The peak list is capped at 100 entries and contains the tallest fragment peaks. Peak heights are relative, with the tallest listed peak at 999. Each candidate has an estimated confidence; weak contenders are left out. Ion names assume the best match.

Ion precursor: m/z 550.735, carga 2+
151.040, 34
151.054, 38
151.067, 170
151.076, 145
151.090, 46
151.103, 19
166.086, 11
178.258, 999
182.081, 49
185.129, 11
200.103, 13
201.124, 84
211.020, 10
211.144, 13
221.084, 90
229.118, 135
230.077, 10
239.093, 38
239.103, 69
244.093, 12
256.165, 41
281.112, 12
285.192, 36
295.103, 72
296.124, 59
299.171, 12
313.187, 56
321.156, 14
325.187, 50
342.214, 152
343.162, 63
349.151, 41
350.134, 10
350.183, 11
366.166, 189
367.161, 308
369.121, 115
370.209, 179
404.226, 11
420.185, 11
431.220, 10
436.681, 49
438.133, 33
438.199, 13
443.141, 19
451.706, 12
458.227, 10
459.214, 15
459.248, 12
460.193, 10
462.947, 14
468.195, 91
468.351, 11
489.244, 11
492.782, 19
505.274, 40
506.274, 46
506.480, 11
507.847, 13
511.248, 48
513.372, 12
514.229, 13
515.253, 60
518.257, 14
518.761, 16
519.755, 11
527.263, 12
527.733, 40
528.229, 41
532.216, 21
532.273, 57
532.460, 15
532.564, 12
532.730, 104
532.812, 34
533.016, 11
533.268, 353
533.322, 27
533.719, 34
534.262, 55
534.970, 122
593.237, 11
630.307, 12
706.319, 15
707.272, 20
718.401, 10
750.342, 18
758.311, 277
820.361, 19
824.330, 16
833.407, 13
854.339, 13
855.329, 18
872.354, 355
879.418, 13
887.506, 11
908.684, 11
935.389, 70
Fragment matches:
mz,ion
166.086,y1+
281.112,y2+
532.216,y4+
758.311,y6+
872.354,y7+
436.681,y7++
229.118,b2+
343.162,b3+
706.319,b6+
820.361,b7+
935.389,b8+
468.195,b8++
854.339,y7-H2O+
855.329,y7-NH3+
201.124,a2+
Leading candidate: VENPEHNDF [firm, 99%]
Calculated monoisotopic mass: 1099.4571 Da; Intensity explained: 21%; Bonds covered: 6 of 8; Species: Homo sapiens; Order not shown by the fragments: V1-E2, P4-E5

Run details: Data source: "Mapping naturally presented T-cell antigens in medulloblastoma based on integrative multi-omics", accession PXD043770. The sample was obtained from Homo sapiens. Recorded for this sample: material: brain tumor tissue; clinical group: medulloblastoma; extract: HLA class I immunoprecipitation (W6/32). The peptides went into the measurement without being digested by a protease. Spectra were acquired by CID fragmentation; the instrument was Orbitrap Fusion Lumos.